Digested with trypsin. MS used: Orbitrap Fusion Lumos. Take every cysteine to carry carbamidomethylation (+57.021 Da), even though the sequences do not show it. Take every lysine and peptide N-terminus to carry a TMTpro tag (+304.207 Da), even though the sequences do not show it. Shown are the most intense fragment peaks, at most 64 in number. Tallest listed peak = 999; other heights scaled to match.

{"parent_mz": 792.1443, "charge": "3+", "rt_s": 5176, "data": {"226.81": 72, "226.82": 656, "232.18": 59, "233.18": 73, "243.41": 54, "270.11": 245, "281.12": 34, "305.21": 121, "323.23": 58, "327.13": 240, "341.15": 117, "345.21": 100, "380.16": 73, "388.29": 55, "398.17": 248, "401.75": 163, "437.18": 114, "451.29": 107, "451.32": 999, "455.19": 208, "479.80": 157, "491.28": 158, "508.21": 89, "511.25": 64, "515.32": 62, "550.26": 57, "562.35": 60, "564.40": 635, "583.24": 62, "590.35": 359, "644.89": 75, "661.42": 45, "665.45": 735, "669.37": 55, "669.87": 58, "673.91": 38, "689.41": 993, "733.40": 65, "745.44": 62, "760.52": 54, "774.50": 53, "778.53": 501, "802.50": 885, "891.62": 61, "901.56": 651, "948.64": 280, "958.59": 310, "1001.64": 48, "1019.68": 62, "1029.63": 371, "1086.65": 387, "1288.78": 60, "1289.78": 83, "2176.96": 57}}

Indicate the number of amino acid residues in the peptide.
The peptide has 19 residues.

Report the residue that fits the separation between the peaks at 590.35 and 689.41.
The two peaks differ by 99.06; this matches valine (V), residue mass 99.07.

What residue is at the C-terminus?
Lysine, written K.

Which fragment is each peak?
451.32: y1+, 564.40: y2+, 665.45: y3+, 778.53: y4+, 891.62: y5+, 948.64: y6+, 1019.68: y7+, 1288.78: y10+, 644.89: y10++, 491.28: b2+, 590.35: b3+, 689.41: b4+, 802.50: b5+, 901.56: b6+, 958.59: b7+, 1029.63: b8+, 1086.65: b9+, 760.52: y4-H2O+, 562.35: a3+, 661.42: a4+, 774.50: a5+, 270.11: PGD internal, 327.13: GPGD internal, 341.15: PGDA internal, 398.17: PGDAG internal, 511.25: PGDAGL internal, 305.21: cleaved tag, 1289.78: y10+ iso1

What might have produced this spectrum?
{"GEVVLVGAGPGDAGLLTLK": "near certain, 99%"}

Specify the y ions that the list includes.
y1, y2, y3, y4, y5, y6, y7 and y10.